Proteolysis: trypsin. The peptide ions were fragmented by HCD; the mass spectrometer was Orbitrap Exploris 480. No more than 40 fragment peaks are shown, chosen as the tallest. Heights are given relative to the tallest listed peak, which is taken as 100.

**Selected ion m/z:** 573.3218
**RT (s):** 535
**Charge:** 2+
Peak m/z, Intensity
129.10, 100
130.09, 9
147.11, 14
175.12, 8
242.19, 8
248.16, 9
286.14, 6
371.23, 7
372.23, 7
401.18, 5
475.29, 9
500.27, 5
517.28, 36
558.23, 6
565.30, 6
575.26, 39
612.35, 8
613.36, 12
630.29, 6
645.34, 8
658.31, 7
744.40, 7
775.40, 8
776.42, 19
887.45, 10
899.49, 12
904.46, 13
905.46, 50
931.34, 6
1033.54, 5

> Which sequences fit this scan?
LKEYHAGVTK
Confidence: 0.99

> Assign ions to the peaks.
y1 147.11 | y2 248.16 | y5 475.29 | y6 612.35 | y7 775.40 | y8 904.46 | b2 242.19 | b3 371.23 | b9++ 500.27 | y1-H2O 129.10 | y1-NH3 130.09

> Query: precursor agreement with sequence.
+4.4 ppm, based on a calculated m/z of 573.3193.